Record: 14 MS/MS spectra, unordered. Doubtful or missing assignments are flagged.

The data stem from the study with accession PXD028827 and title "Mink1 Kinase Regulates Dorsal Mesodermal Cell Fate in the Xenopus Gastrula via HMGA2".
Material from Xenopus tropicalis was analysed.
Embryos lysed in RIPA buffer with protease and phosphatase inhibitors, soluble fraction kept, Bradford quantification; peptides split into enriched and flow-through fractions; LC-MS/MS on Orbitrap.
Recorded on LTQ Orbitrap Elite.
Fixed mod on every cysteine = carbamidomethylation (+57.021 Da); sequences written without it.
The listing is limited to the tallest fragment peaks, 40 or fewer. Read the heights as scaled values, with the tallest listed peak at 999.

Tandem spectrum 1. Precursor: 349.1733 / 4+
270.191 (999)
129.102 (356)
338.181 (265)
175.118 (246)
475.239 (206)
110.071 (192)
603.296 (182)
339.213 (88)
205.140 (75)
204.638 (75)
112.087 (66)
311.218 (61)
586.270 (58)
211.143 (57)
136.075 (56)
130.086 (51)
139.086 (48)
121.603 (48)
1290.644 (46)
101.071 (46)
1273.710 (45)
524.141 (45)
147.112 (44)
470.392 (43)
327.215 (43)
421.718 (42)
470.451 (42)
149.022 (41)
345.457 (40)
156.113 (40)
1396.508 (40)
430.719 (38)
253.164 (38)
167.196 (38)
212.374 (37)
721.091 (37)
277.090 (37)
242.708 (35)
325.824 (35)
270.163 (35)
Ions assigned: 175.118 = y1 +R, 338.181 = y2 +Y, 475.239 = y3 +H, 603.296 = y4 +Q, 430.719 = y6++ +EK, 270.191 = b2 +RL, 586.270 = y4-NH3, 421.718 = y6-H2O++, 253.164 = b2-NH3, 339.213 = b3-H3PO4, 101.071 = immonium Q, 110.071 = immonium H, 112.087 = immonium R-NH3, 136.075 = immonium Y
Plausible peptides:
* RLS(ph)PEKQHYR: 0.99
Monoisotopic mass: 1392.6663 Da

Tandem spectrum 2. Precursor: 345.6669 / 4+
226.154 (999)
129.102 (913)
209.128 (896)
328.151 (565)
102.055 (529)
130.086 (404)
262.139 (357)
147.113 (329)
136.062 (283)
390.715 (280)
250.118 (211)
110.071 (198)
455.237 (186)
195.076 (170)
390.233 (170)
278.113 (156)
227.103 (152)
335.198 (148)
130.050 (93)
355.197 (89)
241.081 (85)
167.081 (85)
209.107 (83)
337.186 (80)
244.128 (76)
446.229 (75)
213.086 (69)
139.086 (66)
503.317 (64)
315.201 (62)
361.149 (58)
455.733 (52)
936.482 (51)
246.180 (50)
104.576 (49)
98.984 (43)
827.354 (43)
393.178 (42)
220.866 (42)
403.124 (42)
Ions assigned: 147.113 = y1 +K, 262.139 = y2 +D, 390.233 = y3 +K, 503.317 = y4 +L, 226.154 = b2 +KP, 355.197 = b3 +E, 129.102 = y1-H2O, 130.086 = y1-NH3, 244.128 = y2-H2O, 335.198 = y6-H3PO4++, 209.128 = b2-NH3, 104.576 = b2-H2O++, 337.186 = b3-H2O, 227.103 = PE internal, 102.055 = immonium E
Plausible peptides:
* KPEEES(ph)PLKDK: 0.99
Monoisotopic mass: 1378.6381 Da

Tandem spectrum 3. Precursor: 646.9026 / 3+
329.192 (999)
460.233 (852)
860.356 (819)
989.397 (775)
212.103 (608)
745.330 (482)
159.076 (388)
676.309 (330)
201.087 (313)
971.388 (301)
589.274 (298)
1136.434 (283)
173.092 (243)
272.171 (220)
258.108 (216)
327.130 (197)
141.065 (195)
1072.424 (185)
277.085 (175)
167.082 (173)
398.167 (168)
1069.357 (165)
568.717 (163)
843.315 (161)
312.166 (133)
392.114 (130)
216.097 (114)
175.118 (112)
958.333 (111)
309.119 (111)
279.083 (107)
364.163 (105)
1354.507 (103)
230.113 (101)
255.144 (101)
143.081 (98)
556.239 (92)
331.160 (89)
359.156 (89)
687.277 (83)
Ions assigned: 175.118 = y1 +R, 272.171 = y2 +P, 329.192 = y3 +G, 460.233 = y4 +M, 589.274 = y5 +E, 676.309 = y6 +S, 958.333 = y8 +DS(ph), 159.076 = b2 +AS, 230.113 = b3 +A, 359.156 = b4 +E, 255.144 = y2-NH3, 312.166 = y3-NH3, 745.330 = y7-H3PO4, 860.356 = y8-H3PO4, 989.397 = y9-H3PO4, 1069.357 = y9-H2O, 1136.434 = y10-H3PO4, 568.717 = y10-H3PO4++, 1354.507 = y12-H3PO4, 141.065 = b2-H2O, 212.103 = b3-H2O, 398.167 = b5-H2O, 556.239 = b7-H2O, 687.277 = b8-H2O, 331.160 = a4, 173.092 = AE-CO internal, 201.087 = AE internal, 216.097 = GAS internal, 258.108 = AEG internal, 277.085 = M(ox)E internal, 279.083 = MM(ox) internal, 392.114 = M(ox)ED internal
Plausible peptides:
* ASAEGASMM(ox)EDS(ph)SEMGPR: 0.95
Monoisotopic mass: 1937.6842 Da

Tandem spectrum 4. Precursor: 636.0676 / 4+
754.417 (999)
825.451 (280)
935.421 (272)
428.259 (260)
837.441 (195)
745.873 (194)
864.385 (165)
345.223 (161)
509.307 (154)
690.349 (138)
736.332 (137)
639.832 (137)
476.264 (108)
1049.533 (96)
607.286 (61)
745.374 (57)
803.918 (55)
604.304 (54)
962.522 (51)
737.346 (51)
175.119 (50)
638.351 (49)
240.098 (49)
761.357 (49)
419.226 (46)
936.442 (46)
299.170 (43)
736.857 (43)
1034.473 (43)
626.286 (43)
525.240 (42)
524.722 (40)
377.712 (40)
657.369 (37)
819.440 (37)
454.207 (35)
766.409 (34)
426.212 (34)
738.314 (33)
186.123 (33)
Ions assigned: 175.119 = y1 +R, 428.259 = y4 +PVG, 657.369 = y7 +SAA, 754.417 = y8 +P, 377.712 = y8++, 825.451 = y9 +A, 962.522 = y10 +H, 1049.533 = y11 +S, 604.304 = y13++ +SA, 639.832 = y14++ +A, 690.349 = y15++ +T, 803.918 = y17++ +VQ, 607.286 = b5, 736.332 = b6 +E, 864.385 = b7 +Q, 935.421 = b8 +A, 1034.473 = b9 +V, 745.374 = y16-H2O++, 745.873 = y16-NH3++, 509.307 = b5-H3PO4, 638.351 = b6-H3PO4, 766.409 = b7-H3PO4, 837.441 = b8-H3PO4, 419.226 = b8-H3PO4++, 299.170 = QAV internal, 737.346 = b6 isotope
Plausible peptides:
* KS(ph)PTIEQAVQTASASHAPSAAPVGR: 0.90
* KSPT(ph)IEQAVQTASASHAPSAAPVGR: 0.05
Localization is not certain.
Monoisotopic mass: 2540.2384 Da

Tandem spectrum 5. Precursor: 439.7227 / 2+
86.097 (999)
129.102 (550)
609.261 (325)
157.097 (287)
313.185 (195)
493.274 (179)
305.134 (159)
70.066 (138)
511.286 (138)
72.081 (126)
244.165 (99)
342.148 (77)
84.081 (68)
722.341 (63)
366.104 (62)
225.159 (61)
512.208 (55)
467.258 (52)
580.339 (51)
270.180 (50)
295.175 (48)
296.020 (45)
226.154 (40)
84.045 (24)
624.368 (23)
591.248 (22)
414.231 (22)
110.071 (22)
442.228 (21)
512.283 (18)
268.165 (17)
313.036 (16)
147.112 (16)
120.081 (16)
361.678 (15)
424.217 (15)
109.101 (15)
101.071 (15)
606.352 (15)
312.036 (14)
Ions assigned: 147.112 = y1 +K, 244.165 = y2 +P, 512.208 = y4 +TS(ph), 609.261 = y5 +P, 305.134 = y5++, 722.341 = y6 +L, 361.678 = y6++, 157.097 = b2 +GV, 270.180 = b3 +L, 226.154 = y2-H2O, 313.185 = y3-H3PO4, 414.231 = y4-H3PO4, 511.286 = y5-H3PO4, 591.248 = y5-H2O, 624.368 = y6-H3PO4, 129.102 = a2, 366.104 = PTS(ph) internal, 70.066 = immonium P, 72.081 = immonium V, 84.081 = immonium K-NH3, 86.097 = immonium L/I, 512.283 = y5-H3PO4 isotope
Plausible peptides:
* GVLPTS(ph)PK: 0.98
Monoisotopic mass: 877.4310 Da

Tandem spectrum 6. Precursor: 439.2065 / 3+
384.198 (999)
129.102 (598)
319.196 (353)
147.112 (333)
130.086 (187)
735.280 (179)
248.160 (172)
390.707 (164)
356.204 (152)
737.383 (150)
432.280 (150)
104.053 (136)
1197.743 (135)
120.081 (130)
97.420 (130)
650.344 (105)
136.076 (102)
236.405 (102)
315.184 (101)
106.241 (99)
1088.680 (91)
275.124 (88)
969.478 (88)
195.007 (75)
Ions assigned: 147.112 = y1 +K, 248.160 = y2 +T, 319.196 = y3 +A, 432.280 = y4 +I, 737.383 = y7 +SSM, 129.102 = y1-H2O, 130.086 = y1-NH3, 384.198 = b4-H3PO4, 735.280 = b7-H2O, 104.053 = immonium M
Plausible peptides:
* SRS(ph)APSSMIATK: 0.55
* S(ph)RSAPSSMIATK: 0.45
Localization is not certain.

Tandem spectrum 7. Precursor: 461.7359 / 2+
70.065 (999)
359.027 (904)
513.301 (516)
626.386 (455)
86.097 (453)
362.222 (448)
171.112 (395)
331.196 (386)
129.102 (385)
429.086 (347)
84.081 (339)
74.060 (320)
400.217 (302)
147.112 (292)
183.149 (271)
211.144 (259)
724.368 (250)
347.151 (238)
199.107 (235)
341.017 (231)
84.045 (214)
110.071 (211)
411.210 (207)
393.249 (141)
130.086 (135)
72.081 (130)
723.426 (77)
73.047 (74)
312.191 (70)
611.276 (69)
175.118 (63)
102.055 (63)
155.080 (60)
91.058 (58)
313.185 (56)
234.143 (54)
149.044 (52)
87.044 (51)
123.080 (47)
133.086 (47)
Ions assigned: 147.112 = y1 +K, 234.143 = y2 +S, 331.196 = y3 +P, 611.276 = y5 +LS(ph), 724.368 = y6 +L, 411.210 = y7++ +P, 199.107 = b2 +TP, 312.191 = b3 +L, 129.102 = y1-H2O, 130.086 = y1-NH3, 313.185 = y3-H2O, 400.217 = y4-H3PO4, 513.301 = y5-H3PO4, 626.386 = y6-H3PO4, 362.222 = y7-H3PO4++, 74.060 = a1, 171.112 = a2, 183.149 = PL-CO internal, 211.144 = PL internal, 70.065 = immonium P, 84.081 = immonium K-NH3, 86.097 = immonium L/I
Plausible peptides:
* TPLLS(ph)PSK: 0.99
Monoisotopic mass: 921.4572 Da

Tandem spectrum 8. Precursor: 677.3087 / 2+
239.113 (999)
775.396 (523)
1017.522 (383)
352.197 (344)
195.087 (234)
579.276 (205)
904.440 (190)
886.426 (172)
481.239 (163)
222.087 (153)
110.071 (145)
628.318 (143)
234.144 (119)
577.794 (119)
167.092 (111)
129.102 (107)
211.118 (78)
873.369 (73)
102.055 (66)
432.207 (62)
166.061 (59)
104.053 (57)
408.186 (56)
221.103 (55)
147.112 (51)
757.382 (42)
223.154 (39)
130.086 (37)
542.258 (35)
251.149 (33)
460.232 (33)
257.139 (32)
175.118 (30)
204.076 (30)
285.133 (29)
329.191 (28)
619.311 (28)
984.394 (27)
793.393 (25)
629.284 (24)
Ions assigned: 147.112 = y1 +K, 234.144 = y2 +S, 873.369 = y7, 239.113 = b2 +TH, 352.197 = b3 +I, 481.239 = b4 +E, 129.102 = y1-H2O, 130.086 = y1-NH3, 432.207 = y4-H3PO4, 579.276 = y5-H3PO4, 775.396 = y7-H3PO4, 904.440 = y8-H3PO4, 1017.522 = y9-H3PO4, 577.794 = y10-H3PO4++, 221.103 = b2-H2O, 211.118 = a2, 628.318 = parent-H3PO4++, 223.154 = HI-CO internal, 251.149 = HI internal, 102.055 = immonium E, 110.071 = immonium H
Plausible peptides:
* THIEPVFS(ph)ESK: 0.99
Monoisotopic mass: 1352.6013 Da

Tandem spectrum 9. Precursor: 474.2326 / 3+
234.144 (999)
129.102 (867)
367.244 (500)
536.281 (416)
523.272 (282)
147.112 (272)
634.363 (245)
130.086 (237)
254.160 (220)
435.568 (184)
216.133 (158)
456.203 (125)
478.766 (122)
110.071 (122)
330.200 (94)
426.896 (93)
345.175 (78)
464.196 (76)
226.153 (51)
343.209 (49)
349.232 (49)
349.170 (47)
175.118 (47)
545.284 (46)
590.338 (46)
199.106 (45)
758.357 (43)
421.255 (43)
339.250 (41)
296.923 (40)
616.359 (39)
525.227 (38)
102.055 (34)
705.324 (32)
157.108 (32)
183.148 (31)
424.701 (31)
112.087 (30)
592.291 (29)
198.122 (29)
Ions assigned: 147.112 = y1 +K, 234.144 = y2 +S, 349.170 = y3 +D, 464.196 = y4 +D, 592.291 = y5 +K, 345.175 = y6++ +P, 254.160 = b2 +RP, 367.244 = b3 +L, 129.102 = y1-H2O, 130.086 = y1-NH3, 216.133 = y2-H2O, 758.357 = y7-H3PO4, 349.232 = b3-H2O, 175.118 = b3-H2O++, 634.363 = b6-H3PO4, 545.284 = b10-H3PO4++, 339.250 = a3, 199.106 = PT internal, 226.153 = PK internal, 456.203 = PKDD internal, 112.087 = immonium R-NH3
Plausible peptides:
* RPLPTS(ph)PKDDSK: 0.90
* RPLPT(ph)SPKDDSK: 0.05
Localization is not certain.
Monoisotopic mass: 1419.6759 Da

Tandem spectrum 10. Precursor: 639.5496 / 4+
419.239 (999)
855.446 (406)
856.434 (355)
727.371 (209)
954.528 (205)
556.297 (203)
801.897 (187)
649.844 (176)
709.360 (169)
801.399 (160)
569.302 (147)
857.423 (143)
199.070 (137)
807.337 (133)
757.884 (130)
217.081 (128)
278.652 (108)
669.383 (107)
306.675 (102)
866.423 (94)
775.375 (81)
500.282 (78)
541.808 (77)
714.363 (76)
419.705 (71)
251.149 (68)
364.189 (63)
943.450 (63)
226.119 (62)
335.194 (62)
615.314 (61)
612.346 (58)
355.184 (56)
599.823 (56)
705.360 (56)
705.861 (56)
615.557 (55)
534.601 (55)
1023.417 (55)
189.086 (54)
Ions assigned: 419.239 = y3 +PFR, 556.297 = y4 +H, 278.652 = y4++, 669.383 = y5 +L, 335.194 = y5++, 855.446 = y7 +GE, 541.808 = y9++ +KV, 649.844 = y11++ +TD, 714.363 = y12++ +E, 757.884 = y13++ +S, 801.399 = y14++ +S, 534.601 = y14+++, 500.282 = b4, 705.360 = y12-H2O++, 705.861 = y12-NH3++, 569.302 = b5-H3PO4, 727.371 = b7-H3PO4, 807.337 = b7-H2O, 364.189 = b7-H3PO4++, 943.450 = b9-H3PO4, 1023.417 = b9-H2O, 189.086 = SE-CO internal, 199.070 = SE-H2O internal, 217.081 = SE internal, 251.149 = LH internal, 801.897 = y14++ isotope
Plausible peptides:
* LRTES(ph)ASESSETDKVGELHPFR: 0.70
* LRTESAS(ph)ESSETDKVGELHPFR: 0.20
Localization is not certain.

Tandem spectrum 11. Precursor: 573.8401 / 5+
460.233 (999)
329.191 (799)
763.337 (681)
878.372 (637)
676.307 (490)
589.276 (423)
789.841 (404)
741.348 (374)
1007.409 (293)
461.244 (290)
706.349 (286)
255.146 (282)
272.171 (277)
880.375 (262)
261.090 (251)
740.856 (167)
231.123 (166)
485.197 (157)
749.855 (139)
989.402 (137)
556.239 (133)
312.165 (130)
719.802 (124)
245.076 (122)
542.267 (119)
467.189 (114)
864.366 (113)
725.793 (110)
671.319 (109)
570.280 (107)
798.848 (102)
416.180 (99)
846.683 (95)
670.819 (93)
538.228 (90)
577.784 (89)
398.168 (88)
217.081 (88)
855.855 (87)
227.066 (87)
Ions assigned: 272.171 = y2 +PR, 329.191 = y3 +G, 460.233 = y4 +M, 589.276 = y5 +E, 676.307 = y6 +S, 763.337 = y7 +S, 878.372 = y8 +D, 1007.409 = y9 +E, 542.267 = b4, 719.802 = b13++, 798.848 = b15++ +AS, 864.366 = b16++ +M, 255.146 = y2-NH3, 312.165 = y3-NH3, 989.402 = y9-H2O, 577.784 = b11-H3PO4++, 670.819 = b13-H3PO4++, 706.349 = b14-H3PO4++, 749.855 = b15-H3PO4++, 789.841 = b15-H2O++, 855.855 = b16-NH3++, 217.081 = SE internal, 227.066 = ED-H2O internal, 245.076 = ED internal, 261.090 = ME internal, 671.319 = b13-H3PO4++ isotope
Plausible peptides:
* KHFES(ph)TGRASAEGASMMEDSSEMGPR: 0.45
* KHFESTGRAS(ph)AEGASMMEDSSEMGPR: 0.35
* KHFEST(ph)GRASAEGASMMEDSSEMGPR: 0.15
Localization is not certain.

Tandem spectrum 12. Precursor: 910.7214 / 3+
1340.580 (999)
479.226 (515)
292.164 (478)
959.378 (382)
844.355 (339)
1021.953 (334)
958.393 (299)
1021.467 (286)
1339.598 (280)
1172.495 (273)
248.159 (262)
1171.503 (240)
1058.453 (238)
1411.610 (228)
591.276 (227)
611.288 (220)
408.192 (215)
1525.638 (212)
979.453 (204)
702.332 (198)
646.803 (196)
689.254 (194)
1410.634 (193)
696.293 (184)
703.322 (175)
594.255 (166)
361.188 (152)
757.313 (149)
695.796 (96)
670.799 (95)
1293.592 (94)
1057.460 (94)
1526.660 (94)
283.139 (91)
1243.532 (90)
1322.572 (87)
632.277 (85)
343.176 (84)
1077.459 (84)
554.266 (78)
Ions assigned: 248.159 = y2 +TK, 408.192 = y3 +C, 479.226 = y4 +A, 594.255 = y5 +D, 757.313 = y6 +Y, 844.355 = y7 +S, 959.378 = y8 +N(deam), 1058.453 = y9 +V, 1172.495 = y10 +N, 1243.532 = y11 +A, 1340.580 = y12 +P, 670.799 = y12++, 1411.610 = y13 +A, 1525.638 = y14 +N, 1021.467 = y19++, 292.164 = b2 +KY, 689.254 = b5 +S(ph)TE, 1077.459 = b9, 695.796 = b12++ +QNA, 1322.572 = y12-H2O, 361.188 = b3-H3PO4, 591.276 = b5-H3PO4, 979.453 = b9-H3PO4, 554.266 = b10-H3PO4++, 611.288 = b11-H3PO4++, 646.803 = b12-H3PO4++, 283.139 = NAP internal, 1021.953 = y19++ isotope, 1526.660 = y14 isotope
Plausible peptides:
* KYS(ph)TEPGPHQNAPANVN(deam)SYDACTK: 0.65
* KYS(ph)TEPGPHQNAPAN(deam)VNSYDACTK: 0.25
* KYST(ph)EPGPHQNAPANVN(deam)SYDACTK: 0.05
Localization is not certain.

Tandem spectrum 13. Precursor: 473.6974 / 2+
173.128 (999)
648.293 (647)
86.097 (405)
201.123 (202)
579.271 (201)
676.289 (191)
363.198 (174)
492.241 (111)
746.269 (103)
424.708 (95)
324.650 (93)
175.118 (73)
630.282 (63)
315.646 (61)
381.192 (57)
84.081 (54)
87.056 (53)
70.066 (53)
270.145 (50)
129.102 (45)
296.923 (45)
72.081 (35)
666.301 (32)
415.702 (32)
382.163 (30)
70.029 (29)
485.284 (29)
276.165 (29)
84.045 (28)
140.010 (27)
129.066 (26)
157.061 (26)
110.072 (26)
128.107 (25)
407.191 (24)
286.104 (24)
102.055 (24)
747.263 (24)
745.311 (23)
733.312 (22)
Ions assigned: 175.118 = y1 +R, 276.165 = y2 +T, 363.198 = y3 +S, 492.241 = y4 +E, 579.271 = y5 +S, 746.269 = y6 +S(ph), 201.123 = b2 +SL, 648.293 = y6-H3PO4, 324.650 = y6-H3PO4++, 381.192 = y7-H3PO4++, 270.145 = b3-H3PO4, 173.128 = a2, 424.708 = parent-H3PO4++, 84.045 = immonium E-H2O, 86.097 = immonium L/I, 102.055 = immonium E, 747.263 = y6 isotope
Plausible peptides:
* SLS(ph)SESTR: 0.99
Monoisotopic mass: 945.3805 Da

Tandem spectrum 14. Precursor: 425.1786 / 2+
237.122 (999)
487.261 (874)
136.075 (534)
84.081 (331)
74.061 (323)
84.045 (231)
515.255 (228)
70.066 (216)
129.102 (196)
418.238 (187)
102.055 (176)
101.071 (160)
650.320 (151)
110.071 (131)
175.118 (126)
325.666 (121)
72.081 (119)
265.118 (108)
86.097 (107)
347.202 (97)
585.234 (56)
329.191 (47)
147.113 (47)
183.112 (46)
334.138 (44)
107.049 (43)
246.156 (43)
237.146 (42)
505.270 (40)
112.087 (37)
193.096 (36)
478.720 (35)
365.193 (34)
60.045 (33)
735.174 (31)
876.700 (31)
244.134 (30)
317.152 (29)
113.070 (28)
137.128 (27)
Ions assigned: 175.118 = y1 +R, 246.156 = y2 +A, 347.202 = y3 +T, 418.238 = y4 +A, 585.234 = y5 +S(ph), 265.118 = b2 +TY, 329.191 = y3-H2O, 487.261 = y5-H3PO4, 244.134 = y5-H3PO4++, 650.320 = y6-H3PO4, 325.666 = y6-H3PO4++, 334.138 = b3-H3PO4, 74.061 = a1, 237.122 = a2, 112.087 = immonium R-NH3, 136.075 = immonium Y
Plausible peptides:
* TYS(ph)ATAR: 0.99
Monoisotopic mass: 848.3429 Da